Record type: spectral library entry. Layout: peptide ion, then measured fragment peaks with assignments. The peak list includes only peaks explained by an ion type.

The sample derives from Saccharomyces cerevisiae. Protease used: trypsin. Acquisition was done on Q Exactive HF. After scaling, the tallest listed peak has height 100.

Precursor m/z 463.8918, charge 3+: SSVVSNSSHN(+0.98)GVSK
	101.107  7 imm K
	110.071  100 imm H
	129.102  98 y1-H2O
	130.086  42 y1-NH3
	147.076  77 a2
	147.113  56 y1
	157.060  24 b2-H2O
	171.149  63 internal VV-CO
	174.087  9 internal SN-CO
	175.071  52 b2
	187.107  32 y4-NH3^2
	199.144  16 internal VV
	202.081  30 internal SN
	216.134  15 y2-H2O
	225.098  6 internal SH
	234.144  57 y2
	253.094  9 internal HN(+0.98)
	256.129  55 b3-H2O
	271.104  5 internal SNS-H2O
	274.140  12 b3
	289.114  6 internal SNS
	321.664  9 y6^2
	365.180  7 y7^2
	390.234  30 y4
	399.689  5 y8-H2O^2
	408.697  13 y8^2
	456.708  5 y9-H2O^2
	457.204  7 y9-NH3^2
	465.716  17 y9^2
	487.249  6 y5-H2O
	491.717  6 b10-H2O^2
	500.224  11 y10-H2O^2
	500.723  13 b10^2
	505.262  50 y5
	509.233  68 y10^2
	549.761  6 y11-H2O^2
	550.255  9 y11-NH3^2
	558.766  25 y11^2
	624.306  7 y6-H2O
	642.321  25 y6
	711.336  6 y7-H2O
	729.351  22 y7
	816.382  26 y8
	930.420  12 y9
	999.444  7 y10-H2O
	1017.458  31 y10
Probability correct: 0.99